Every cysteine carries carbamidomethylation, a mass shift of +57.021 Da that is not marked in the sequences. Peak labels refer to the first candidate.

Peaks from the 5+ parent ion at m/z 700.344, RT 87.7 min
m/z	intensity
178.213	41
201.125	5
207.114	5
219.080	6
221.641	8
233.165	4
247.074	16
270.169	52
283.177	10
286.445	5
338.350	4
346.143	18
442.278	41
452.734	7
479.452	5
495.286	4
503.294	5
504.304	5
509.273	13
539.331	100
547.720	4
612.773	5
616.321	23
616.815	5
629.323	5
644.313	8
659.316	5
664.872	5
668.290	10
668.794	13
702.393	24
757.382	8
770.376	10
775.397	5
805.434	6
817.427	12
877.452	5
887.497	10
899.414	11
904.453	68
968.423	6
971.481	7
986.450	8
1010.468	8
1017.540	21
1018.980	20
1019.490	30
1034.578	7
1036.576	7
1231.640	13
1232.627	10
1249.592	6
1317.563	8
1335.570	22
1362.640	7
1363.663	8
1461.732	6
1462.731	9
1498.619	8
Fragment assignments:
442.278,y4
221.641,y4(2+)
539.331,y5
270.169,y5(2+)
702.393,y6
817.427,y7
1018.980,y18(2+)
503.294,b3
904.453,b8
452.734,b8(2+)
1017.540,b9
509.273,b9(2+)
1231.640,b11
616.321,b11(2+)
1461.732,b13
1019.490,b27(3+)
1249.592,y11-H2O
1010.468,y18-NH3(2+)
233.165,a2
219.080,internal DM-CO
247.074,internal DM
283.177,internal PGK
346.143,internal VDM
1462.731,b13+i
Sequences that fit: {"FLK(gg)SGDAAIVDMVPGKPMCVESFSDYPPLGR": "strong"}
Modified residues: a diglycine remnant of ubiquitin on K3
Chemical formula: C155H241N39O47S3
Calculated mass: 3496.6829 Da
Matched intensity: 65%
Bond coverage: 9 of 30
Observed mass: 3496.684 Da

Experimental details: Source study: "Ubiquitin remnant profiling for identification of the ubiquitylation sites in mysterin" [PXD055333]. The analysed material came from Homo sapiens. Experimental condition: strain: HEK293T; material: cells; genotype: mysterin RING finger mutant (H4014N) overexpression; extract: K-ε-GG ubiquitin remnant peptide enrichment. enzyme=trypsin. Acquisition: HCD on Orbitrap Fusion Lumos.